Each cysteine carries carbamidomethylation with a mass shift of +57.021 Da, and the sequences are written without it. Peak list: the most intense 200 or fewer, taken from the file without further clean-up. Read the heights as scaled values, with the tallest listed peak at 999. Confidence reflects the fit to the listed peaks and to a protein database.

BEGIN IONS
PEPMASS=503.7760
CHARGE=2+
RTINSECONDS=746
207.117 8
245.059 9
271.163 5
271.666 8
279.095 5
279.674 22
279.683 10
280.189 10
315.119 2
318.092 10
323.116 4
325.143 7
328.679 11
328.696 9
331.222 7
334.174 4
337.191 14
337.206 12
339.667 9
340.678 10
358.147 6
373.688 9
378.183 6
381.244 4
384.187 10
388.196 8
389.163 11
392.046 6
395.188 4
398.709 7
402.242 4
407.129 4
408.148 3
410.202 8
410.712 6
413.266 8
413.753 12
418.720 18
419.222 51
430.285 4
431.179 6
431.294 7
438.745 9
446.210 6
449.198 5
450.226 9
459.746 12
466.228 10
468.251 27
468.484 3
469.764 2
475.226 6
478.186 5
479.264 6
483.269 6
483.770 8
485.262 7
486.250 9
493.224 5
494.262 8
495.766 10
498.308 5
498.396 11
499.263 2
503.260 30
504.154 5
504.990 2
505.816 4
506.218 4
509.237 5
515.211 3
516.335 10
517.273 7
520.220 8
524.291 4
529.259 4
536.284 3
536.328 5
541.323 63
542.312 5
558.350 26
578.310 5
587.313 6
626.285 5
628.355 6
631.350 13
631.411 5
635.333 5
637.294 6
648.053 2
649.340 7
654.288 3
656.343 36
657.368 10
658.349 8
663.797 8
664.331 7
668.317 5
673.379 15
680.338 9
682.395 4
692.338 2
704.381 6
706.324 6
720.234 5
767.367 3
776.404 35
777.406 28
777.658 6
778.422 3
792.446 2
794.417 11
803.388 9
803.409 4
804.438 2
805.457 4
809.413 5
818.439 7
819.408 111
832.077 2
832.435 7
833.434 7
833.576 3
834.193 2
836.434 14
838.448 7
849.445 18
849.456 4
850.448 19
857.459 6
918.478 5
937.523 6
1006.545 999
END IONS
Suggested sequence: AVYDQVRR
Assignment confidence: very strong, 99%
Modified residues: none | Molecular formula: C43H71N15O13 | Theoretical neutral mass: 1005.5356 Da | Precursor mass error: +1.9 ppm | Bond coverage: 7 of 7 | Protein match: Trigger factor (tig, Q57DK9) | Measured neutral mass: 1005.537 Da
Ion assignments: 271.16 = y4-NH3 2+ | 279.67 = y4 2+ | 328.68 = y5-NH3 2+ | 331.22 = y2 | 334.17 = b3 | 337.19 = y5 2+ | 410.20 = y6-NH3 2+ | 413.27 = y3-NH3 | 418.72 = y6 2+ | 430.29 = y3 | 449.20 = b4 | 459.75 = y7-NH3 2+ | 468.25 = y7 2+ | 499.26 = int(DQVR) | 506.22 = int(VYDQ) | 541.32 = y4-NH3 | 558.35 = y4 | 656.34 = y5-NH3 | 673.38 = y5 | 804.44 = a7 | 818.44 = y6-H2O | 819.41 = y6-NH3 | 832.44 = b7 | 833.43 = b7 M+1 | 836.43 = y6 | 918.48 = y7-NH3 | 1006.55 = precursor

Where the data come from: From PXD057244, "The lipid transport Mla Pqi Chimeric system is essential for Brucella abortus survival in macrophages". Sample organism: Brucella abortus. Cells lysed with DDM buffer and sonicated; avidin blocking; MpcA-StrepTag affinity purification on MagStrep XT beads; FASP tryptic digestion; LC-MS/MS on a timsTOF Pro. The proteins underwent trypsin digestion. Instrument of acquisition: timsTOF Pro.